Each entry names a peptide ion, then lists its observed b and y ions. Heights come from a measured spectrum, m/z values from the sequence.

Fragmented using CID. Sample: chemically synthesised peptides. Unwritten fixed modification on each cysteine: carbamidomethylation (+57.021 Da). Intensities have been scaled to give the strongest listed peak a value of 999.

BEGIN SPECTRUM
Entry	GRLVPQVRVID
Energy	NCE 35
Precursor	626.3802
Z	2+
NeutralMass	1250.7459
Mass | INTENSITY | annotation
:--- | :--- | :---
214.130 | 60 | b2
247.129 | 10 | y2
326.200 | 20 | b6^2
327.214 | 40 | b3
375.735 | 20 | b7^2
413.743 | 40 | y7^2
426.282 | 150 | b4
453.785 | 500 | b8^2
463.277 | 20 | y8^2
502.298 | 40 | y4
503.319 | 410 | b9^2
559.861 | 999 | b10^2
597.870 | 30 | y10^2
601.367 | 30 | y5
651.394 | 70 | b6
750.462 | 50 | b7
826.478 | 420 | y7
925.547 | 90 | y8
1038.631 | 160 | y9
END SPECTRUM

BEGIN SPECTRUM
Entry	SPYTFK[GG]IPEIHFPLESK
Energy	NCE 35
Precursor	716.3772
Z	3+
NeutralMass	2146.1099
Mass | INTENSITY | annotation
:--- | :--- | :---
234.145 | 130 | y2
348.155 | 90 | b3
360.700 | 20 | y6^2
363.187 | 20 | y3
419.708 | 20 | b6^2
429.229 | 90 | y7^2
449.203 | 90 | b4
476.271 | 20 | y4
485.771 | 230 | y8^2
524.777 | 20 | b8^2
550.293 | 60 | y9^2
573.324 | 260 | y5
589.298 | 70 | b9^2
596.271 | 90 | b5
598.819 | 709 | y10^2
645.840 | 60 | b10^2
655.361 | 999 | y11^2
720.393 | 70 | y6
776.430 | 250 | y12^2
787.904 | 100 | b12^2
836.430 | 20 | b13^2
838.409 | 120 | b6
849.964 | 320 | y13^2
857.452 | 150 | y7
892.972 | 40 | b14^2
900.488 | 410 | y14^2
951.493 | 290 | b7
957.493 | 470 | b15^2
970.536 | 60 | y8
982.020 | 240 | y15^2
1001.009 | 50 | b16^2
1030.546 | 20 | y16^2
1048.546 | 10 | b8
1099.578 | 20 | y9
1177.589 | 80 | b9
1196.631 | 250 | y10
1290.673 | 20 | b10
1309.715 | 40 | y11
END SPECTRUM

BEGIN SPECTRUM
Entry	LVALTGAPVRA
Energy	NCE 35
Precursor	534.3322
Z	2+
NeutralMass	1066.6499
Mass | INTENSITY | annotation
:--- | :--- | :---
213.160 | 180 | b2
246.156 | 30 | y2
284.197 | 240 | b3
285.672 | 40 | y6^2
345.224 | 10 | y3
392.737 | 20 | y8^2
397.281 | 270 | b4
428.256 | 90 | y9^2
442.277 | 619 | y4
477.790 | 120 | y10^2
489.808 | 180 | b10^2
498.329 | 539 | b5
513.314 | 240 | y5
555.350 | 100 | b6
570.336 | 999 | y6
626.387 | 350 | b7
671.383 | 809 | y7
723.440 | 20 | b8
784.468 | 190 | y8
822.508 | 40 | b9
855.505 | 579 | y9
954.573 | 40 | y10
END SPECTRUM

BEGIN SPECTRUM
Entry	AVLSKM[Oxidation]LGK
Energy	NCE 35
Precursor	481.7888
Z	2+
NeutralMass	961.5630
Mass | INTENSITY | annotation
:--- | :--- | :---
171.113 | 120 | b2
204.134 | 30 | y2
284.197 | 50 | b3
317.218 | 20 | y3
340.194 | 30 | y6^2
371.229 | 20 | b4
396.736 | 999 | y7^2
446.270 | 110 | y8^2
464.254 | 90 | y4
592.349 | 80 | y5
646.359 | 20 | b6
679.381 | 360 | y6
759.443 | 30 | b7
792.465 | 360 | y7
816.465 | 40 | b8
END SPECTRUM

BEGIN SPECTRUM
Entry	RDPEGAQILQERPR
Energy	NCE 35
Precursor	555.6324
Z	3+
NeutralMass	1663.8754
Mass | INTENSITY | annotation
:--- | :--- | :---
175.119 | 30 | y1
214.640 | 70 | y3^2
249.619 | 10 | b4^2
272.172 | 200 | y2
313.648 | 20 | b6^2
343.191 | 10 | y5^2
369.188 | 20 | b3
377.678 | 20 | b7^2
399.733 | 30 | y6^2
428.273 | 40 | y3
434.220 | 40 | b8^2
456.275 | 20 | y7^2
490.762 | 30 | b9^2
498.231 | 80 | b4
520.304 | 50 | y8^2
584.333 | 90 | y10^2
619.312 | 20 | b11^2
626.289 | 50 | b6
648.855 | 30 | y11^2
685.374 | 40 | y5
697.363 | 999 | b12^2
745.889 | 80 | b13^2
754.348 | 210 | b7
798.458 | 20 | y6
867.432 | 60 | b8
980.516 | 10 | b9
1237.617 | 40 | b11
END SPECTRUM

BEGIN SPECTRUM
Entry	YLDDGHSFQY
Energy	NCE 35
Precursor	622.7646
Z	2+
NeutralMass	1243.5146
Mass | INTENSITY | annotation
:--- | :--- | :---
182.081 | 60 | y1
277.155 | 190 | b2
310.140 | 50 | y2
392.182 | 90 | b3
457.208 | 30 | y3
468.198 | 50 | b8^2
484.691 | 30 | y8^2
507.209 | 70 | b4
532.228 | 999 | b9^2
541.233 | 30 | y9^2
544.240 | 60 | y4
681.299 | 10 | y5
701.289 | 70 | b6
738.321 | 60 | y6
788.321 | 60 | b7
853.348 | 90 | y7
935.389 | 210 | b8
968.374 | 549 | y8
1063.448 | 360 | b9
1081.458 | 30 | y9
END SPECTRUM

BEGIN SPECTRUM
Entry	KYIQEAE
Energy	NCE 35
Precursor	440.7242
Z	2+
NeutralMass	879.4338
Mass | INTENSITY | annotation
:--- | :--- | :---
148.060 | 370 | y1
219.098 | 170 | y2
292.166 | 60 | b2
331.679 | 40 | b5^2
348.140 | 150 | y3
367.198 | 200 | b6^2
405.250 | 300 | b3
476.199 | 270 | y4
533.308 | 250 | b4
589.283 | 60 | y5
662.351 | 320 | b5
733.388 | 999 | b6
END SPECTRUM

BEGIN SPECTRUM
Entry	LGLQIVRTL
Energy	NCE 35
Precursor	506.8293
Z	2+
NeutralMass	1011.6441
Mass | INTENSITY | annotation
:--- | :--- | :---
171.113 | 20 | b2
233.150 | 110 | y2
244.663 | 30 | y4^2
284.197 | 130 | b3
301.205 | 40 | y5^2
365.235 | 70 | y6^2
389.251 | 579 | y3
390.758 | 160 | b7^2
412.255 | 320 | b4
421.777 | 250 | y7^2
441.282 | 300 | b8^2
450.287 | 60 | y8^2
488.319 | 999 | y4
525.340 | 260 | b5
601.403 | 709 | y5
624.408 | 270 | b6
729.462 | 460 | y6
780.509 | 300 | b7
842.546 | 40 | y7
881.557 | 60 | b8
899.567 | 100 | y8
END SPECTRUM

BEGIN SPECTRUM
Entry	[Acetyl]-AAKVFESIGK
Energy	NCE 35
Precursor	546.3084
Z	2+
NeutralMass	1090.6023
Mass | INTENSITY | annotation
:--- | :--- | :---
185.092 | 10 | b2
204.134 | 130 | y2
313.187 | 100 | b3
317.218 | 50 | y3
390.219 | 50 | y7^2
404.250 | 240 | y4
412.255 | 300 | b4
454.266 | 290 | y8^2
489.785 | 330 | y9^2
533.293 | 140 | y5
559.324 | 40 | b5
680.361 | 999 | y6
688.366 | 70 | b6
775.398 | 60 | b7
779.430 | 979 | y7
888.483 | 30 | b8
907.525 | 70 | y8
945.504 | 10 | b9
978.562 | 20 | y9
END SPECTRUM